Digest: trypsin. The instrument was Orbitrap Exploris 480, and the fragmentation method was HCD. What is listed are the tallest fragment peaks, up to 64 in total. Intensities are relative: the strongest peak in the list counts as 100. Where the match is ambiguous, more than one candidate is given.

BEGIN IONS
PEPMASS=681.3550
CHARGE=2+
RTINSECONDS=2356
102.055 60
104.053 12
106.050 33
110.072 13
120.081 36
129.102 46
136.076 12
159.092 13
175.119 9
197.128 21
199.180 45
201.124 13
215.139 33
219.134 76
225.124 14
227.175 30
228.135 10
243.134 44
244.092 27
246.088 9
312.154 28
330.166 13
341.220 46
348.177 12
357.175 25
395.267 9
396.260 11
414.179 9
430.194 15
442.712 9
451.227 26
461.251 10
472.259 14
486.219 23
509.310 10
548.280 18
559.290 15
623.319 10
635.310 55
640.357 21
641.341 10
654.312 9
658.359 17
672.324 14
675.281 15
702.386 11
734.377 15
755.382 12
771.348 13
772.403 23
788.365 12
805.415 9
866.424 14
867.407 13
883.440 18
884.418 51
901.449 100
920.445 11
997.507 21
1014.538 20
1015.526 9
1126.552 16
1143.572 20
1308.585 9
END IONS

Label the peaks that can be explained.
| m/z | ion |
|---|---|
| 102.055 | imm E |
| 104.053 | imm M |
| 106.050 | y1 |
| 199.180 | a2 |
| 201.124 | y2-18 |
| 215.139 | EI-28 internal |
| 219.134 | y2 |
| 225.124 | EI-18 internal |
| 227.175 | b2 |
| 228.135 | LN internal |
| 243.134 | EI internal |
| 244.092 | NE internal |
| 330.166 | y3-18 |
| 341.220 | b3 |
| 348.177 | y3 |
| 357.175 | NEI internal |
| 430.194 | SVNE internal |
| 472.259 | b4 |
| 486.219 | NEIE internal |
| 559.290 | b5 |
| 658.359 | b6 |
| 755.382 | b7-17 |
| 772.403 | b7 |
| 883.440 | b8-18 |
| 884.418 | b8-17 |
| 901.449 | b8 |
| 997.507 | b9-17 |
| 1014.538 | b9 |
| 1126.552 | b10-17 |
| 1143.572 | b10 |

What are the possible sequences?
1. LLNMSVNEIELS | 99%

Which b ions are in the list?
b2, b3, b4, b5, b6, b7, b8, b9 and b10.

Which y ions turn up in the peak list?
y1, y2 and y3.

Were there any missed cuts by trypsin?
No missed sites.

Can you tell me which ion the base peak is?
The ion observed at m/z 901.449 is b8. It represents the first 8 residues (LLNMSVNE), charge 1+.